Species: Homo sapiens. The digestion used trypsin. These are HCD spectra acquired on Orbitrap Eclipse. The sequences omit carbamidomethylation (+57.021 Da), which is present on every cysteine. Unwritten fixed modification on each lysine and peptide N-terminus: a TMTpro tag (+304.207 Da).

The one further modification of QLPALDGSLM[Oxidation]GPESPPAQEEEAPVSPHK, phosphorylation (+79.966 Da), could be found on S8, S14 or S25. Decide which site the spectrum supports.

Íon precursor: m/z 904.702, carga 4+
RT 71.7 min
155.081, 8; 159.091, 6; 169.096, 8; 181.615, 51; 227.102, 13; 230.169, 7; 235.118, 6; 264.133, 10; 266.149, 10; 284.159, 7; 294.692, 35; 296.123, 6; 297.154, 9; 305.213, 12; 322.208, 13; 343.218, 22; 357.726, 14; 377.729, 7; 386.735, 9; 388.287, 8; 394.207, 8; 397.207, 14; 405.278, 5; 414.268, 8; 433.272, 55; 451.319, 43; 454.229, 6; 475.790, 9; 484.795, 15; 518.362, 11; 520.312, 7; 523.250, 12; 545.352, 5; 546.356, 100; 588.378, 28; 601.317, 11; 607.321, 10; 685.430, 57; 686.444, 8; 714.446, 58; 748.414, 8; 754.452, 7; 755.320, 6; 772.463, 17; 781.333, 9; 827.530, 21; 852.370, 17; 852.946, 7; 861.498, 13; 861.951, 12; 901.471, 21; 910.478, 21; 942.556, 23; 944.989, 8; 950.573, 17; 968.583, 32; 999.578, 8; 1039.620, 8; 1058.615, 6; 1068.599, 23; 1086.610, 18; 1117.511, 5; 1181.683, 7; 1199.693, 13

Site = S14; peptide = QLPALDGSLM[Oxidation]GPES[Phospho]PPAQEEEAPVSPHK. Looking at b8 at 1086.610 and b9 at 1199.693, the match is with S14, not with S8. The ion evidence from y4 at 772.463, y14(2+) at 910.478 and y6 at 968.583 matches a modified S14 and not a modification on S25.

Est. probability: 99%
Peak annotations: {"451.319": "y1", "588.378": "y2", "294.692": "y2(2+)", "685.430": "y3", "343.218": "y3(2+)", "772.463": "y4", "386.735": "y4(2+)", "968.583": "y6", "484.795": "y6(2+)", "1039.620": "y7", "520.312": "y7(2+)", "861.951": "y13(2+)", "910.478": "y14(2+)", "607.321": "y14(3+)", "433.272": "b1", "546.356": "b2", "714.446": "b4", "827.530": "b5", "942.556": "b6", "999.578": "b7", "1086.610": "b8", "1199.693": "b9", "754.452": "y4-H2O", "377.729": "y4-H2O(2+)", "950.573": "y6-H2O", "475.790": "y6-H2O(2+)", "852.946": "y13-H2O(2+)", "901.471": "y14-H2O(2+)", "944.989": "y15-H3PO4(2+)", "1068.599": "b8-H2O", "1181.683": "b9-H2O", "405.278": "a1", "518.362": "a2", "1058.615": "a8", "155.081": "int GP", "169.096": "int PA", "227.102": "int PE", "235.118": "int PH", "266.149": "int PPA", "284.159": "int PVS", "297.154": "int PAQ", "394.207": "int PPAQ", "397.207": "int PALD", "454.229": "int PALDG", "523.250": "int PPAQE", "305.213": "tag ion"}